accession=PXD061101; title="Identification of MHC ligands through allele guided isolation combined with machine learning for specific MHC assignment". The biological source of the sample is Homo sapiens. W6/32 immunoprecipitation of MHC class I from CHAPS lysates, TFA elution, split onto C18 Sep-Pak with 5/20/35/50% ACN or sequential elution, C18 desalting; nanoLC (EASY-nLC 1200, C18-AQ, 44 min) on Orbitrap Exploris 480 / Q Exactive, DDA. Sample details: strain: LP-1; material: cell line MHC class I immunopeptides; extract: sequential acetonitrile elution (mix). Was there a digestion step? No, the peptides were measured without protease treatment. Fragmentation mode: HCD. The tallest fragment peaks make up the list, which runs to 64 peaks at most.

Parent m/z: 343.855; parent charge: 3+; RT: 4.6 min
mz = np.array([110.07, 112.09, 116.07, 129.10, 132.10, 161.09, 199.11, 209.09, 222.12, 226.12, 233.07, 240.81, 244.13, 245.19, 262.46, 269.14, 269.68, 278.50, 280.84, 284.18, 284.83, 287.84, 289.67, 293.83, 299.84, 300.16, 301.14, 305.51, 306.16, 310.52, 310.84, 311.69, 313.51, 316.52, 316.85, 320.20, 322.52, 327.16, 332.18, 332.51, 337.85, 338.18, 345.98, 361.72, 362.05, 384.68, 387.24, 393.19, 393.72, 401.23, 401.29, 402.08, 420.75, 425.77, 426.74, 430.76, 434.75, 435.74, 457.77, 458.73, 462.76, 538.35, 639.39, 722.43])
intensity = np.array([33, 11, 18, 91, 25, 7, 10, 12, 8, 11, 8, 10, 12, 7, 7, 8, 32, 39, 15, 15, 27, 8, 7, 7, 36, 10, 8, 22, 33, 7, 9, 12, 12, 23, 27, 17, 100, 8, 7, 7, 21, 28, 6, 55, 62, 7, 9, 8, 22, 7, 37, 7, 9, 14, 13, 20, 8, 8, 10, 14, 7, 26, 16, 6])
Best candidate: DKM(ox)THRIL 0.99
Elemental formula: C43H76N14O13S
Calculated monoisotopic mass: 1028.5437 Da
Stretches of unproven order: none
Annotated peaks:
mz,ion
322.52,parent-64^3+
361.72,y6-64^2+
401.29,y3
110.07,Imm-H
269.68,y4^2+
338.18,parent-17^3+
538.35,y4
132.10,y1
393.72,y6^2+
305.51,y7^3+
337.85,parent-18^3+
320.20,y5^2+
639.39,y5
425.77,y7-64^2+
311.69,y5-17^2+
244.13,b2
226.12,b2-18
112.09,Imm-R-17
457.77,y7^2+
393.19,b6^2+
327.16,b3-64
384.68,b6-17^2+
245.19,y2
722.43,y6-64